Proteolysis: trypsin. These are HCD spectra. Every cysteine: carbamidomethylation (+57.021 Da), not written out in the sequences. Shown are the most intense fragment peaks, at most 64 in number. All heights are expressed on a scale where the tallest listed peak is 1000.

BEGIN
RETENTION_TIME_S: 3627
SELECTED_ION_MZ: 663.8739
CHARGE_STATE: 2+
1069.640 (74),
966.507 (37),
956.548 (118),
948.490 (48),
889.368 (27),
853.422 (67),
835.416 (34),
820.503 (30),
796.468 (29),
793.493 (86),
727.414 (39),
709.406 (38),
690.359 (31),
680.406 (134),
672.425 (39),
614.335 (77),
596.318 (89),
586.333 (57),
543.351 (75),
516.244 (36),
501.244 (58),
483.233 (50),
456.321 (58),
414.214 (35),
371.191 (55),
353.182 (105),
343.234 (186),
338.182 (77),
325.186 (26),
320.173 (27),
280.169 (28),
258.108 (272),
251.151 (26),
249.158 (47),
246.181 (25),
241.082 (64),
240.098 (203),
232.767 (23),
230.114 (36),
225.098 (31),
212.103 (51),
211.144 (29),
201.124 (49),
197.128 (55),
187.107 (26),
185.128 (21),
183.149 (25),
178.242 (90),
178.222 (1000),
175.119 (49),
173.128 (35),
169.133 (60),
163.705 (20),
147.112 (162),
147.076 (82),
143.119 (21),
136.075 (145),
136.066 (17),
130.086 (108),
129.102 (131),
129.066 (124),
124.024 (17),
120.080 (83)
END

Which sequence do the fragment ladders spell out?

Precursor m/z 663.8739, charge 2+, neutral mass 1325.733 Da.

y ions read from the C-terminal end; the starting point is water plus a proton (19.018):
y1 147.112: +128.094 = K
y2 246.181: +99.069 = V
y3 343.234: +97.053 = P
y4 456.321: +113.087 = L/I
y5 543.351: +87.030 = S
y6 680.406: +137.055 = H
y7 793.493: +113.087 = L/I
y8 956.548: +163.055 = Y
y9 1069.640: +113.092 = L/I
From the last y ion to the intact peptide (MH+): 257.10 = maybe A + W, or C(+57.02) + P, or E + Q; order not shown

Series: b; read from: N-terminus; start: a proton (1.007):
b2 258.108: +257.101 = maybe A + W, or C(+57.02) + P, or E + Q; order not shown
b3 371.191: +113.083 = L/I

Combined: (257.101 Da)LYLHSLPVK. These steps give only the mass of each gap. Each L may be isoleucine.

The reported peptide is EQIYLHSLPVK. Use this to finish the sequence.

- EQ: calculated 257.101, observed 257.101
Whole peptide: calculated 1325.734 Da, measured 1325.733.

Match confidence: 0.99
Peak labels: 129.102 = y1-H2O, 130.086 = y1-NH3, 136.075 = imm Y, 147.112 = y1, 169.133 = PV-CO internal, 173.128 = SL-CO internal, 183.149 = LP-CO internal, 197.128 = PV internal, 201.124 = SL internal, 211.144 = LP internal, 225.098 = HS internal, 230.114 = a2, 240.098 = b2-H2O, 241.082 = b2-NH3, 246.181 = y2, 251.151 = LH internal, 258.108 = b2, 320.173 = LHS-H2O internal, 338.182 = LHS internal, 343.234 = y3, 353.182 = b3-H2O, 371.191 = b3, 414.214 = YLH internal, 456.321 = y4, 501.244 = YLHS internal, 516.244 = b4-H2O, 543.351 = y5, 680.406 = y6, 793.493 = y7, 853.422 = b7-H2O, 956.548 = y8, 966.507 = b8-H2O, 1069.640 = y9